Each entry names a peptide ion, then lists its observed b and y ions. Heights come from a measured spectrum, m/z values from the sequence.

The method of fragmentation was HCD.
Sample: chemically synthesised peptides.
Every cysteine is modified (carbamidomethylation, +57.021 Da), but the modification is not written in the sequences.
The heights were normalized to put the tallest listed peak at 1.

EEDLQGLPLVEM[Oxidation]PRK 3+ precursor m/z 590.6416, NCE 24
147.113 | 0.013 <y(1)>
259.092 | 0.055 <b(2)>
274.155 | 0.004 <y(4)++>
338.676 | 0.008 <y(5)++>
374.119 | 0.041 <b(3)>
388.210 | 0.008 <y(6)++>
400.267 | 0.014 <y(3)>
444.752 | 0.005 <y(7)++>
487.203 | 0.019 <b(4)>
493.279 | 0.416 <y(8)++>
549.821 | 0.049 <y(9)++>
578.331 | 1.000 <y(10)++>
642.361 | 0.487 <y(11)++>
672.284 | 0.012 <b(6)>
676.345 | 0.038 <y(5)>
698.903 | 0.078 <y(12)++>
756.416 | 0.181 <y(13)++>
775.413 | 0.033 <y(6)>
812.406 | 0.006 <b(14)++>
820.937 | 0.016 <y(14)++>
888.497 | 0.011 <y(7)>
985.550 | 0.109 <y(8)>
1155.655 | 0.007 <y(10)>

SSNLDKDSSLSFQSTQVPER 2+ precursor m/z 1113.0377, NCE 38
175.119 | 0.509 <y(1)>
289.114 | 0.409 <b(3)>
401.214 | 1.000 <y(3)>
729.389 | 0.173 <y(6)>
760.347 | 0.159 <b(7)>
816.421 | 0.352 <y(7)>
944.480 | 0.379 <y(8)>
1091.548 | 0.356 <y(9)>
1178.580 | 0.624 <y(10)>
1291.664 | 0.183 <y(11)>
1378.696 | 0.153 <y(12)>
1465.728 | 0.528 <y(13)>
1580.755 | 0.377 <y(14)>

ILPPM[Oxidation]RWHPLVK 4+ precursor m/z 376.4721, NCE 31
147.113 | 0.817 <y(1)>
227.175 | 0.325 <b(2)>
228.663 | 0.253 <y(4)++>
246.181 | 0.589 <y(2)>
359.265 | 0.101 <y(3)>
393.887 | 0.229 <y(9)+++>
426.238 | 0.514 <y(10)+++>
456.318 | 0.776 <y(4)>
541.800 | 0.064 <y(8)++>
590.326 | 1.000 <y(9)++>
593.377 | 0.021 <y(5)>
638.853 | 0.125 <y(10)++>

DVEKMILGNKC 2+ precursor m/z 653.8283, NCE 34
179.048 | 1.000 <y(1)>
215.103 | 0.910 <b(2)>
307.143 | 0.778 <y(2)>
344.145 | 0.298 <b(3)>
421.186 | 0.211 <y(3)>
472.240 | 0.245 <b(4)>
478.208 | 0.830 <y(4)>
482.259 | 0.251 <y(8)++>
546.781 | 0.157 <y(9)++>
564.808 | 0.012 <b(10)++>
591.292 | 0.720 <y(5)>
596.315 | 0.074 <y(10)++>
603.281 | 0.646 <b(5)>
704.376 | 0.429 <y(6)>
716.365 | 0.361 <b(6)>
829.449 | 0.130 <b(7)>
835.416 | 0.476 <y(7)>
886.470 | 0.045 <b(8)>
963.511 | 0.212 <y(8)>
1000.513 | 0.044 <b(9)>
1092.554 | 0.170 <y(9)>
1128.608 | 0.043 <b(10)>

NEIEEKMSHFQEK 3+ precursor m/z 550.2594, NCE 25
147.113 | 0.294 <y(1)>
244.093 | 0.301 <b(2)>
357.177 | 0.060 <b(3)>
517.758 | 0.066 <y(8)++>
551.282 | 0.074 <y(4)>
582.279 | 0.128 <y(9)++>
646.801 | 0.416 <y(10)++>
703.343 | 1.000 <y(11)++>
751.833 | 0.063 <b(12)++>
767.864 | 0.208 <y(12)++>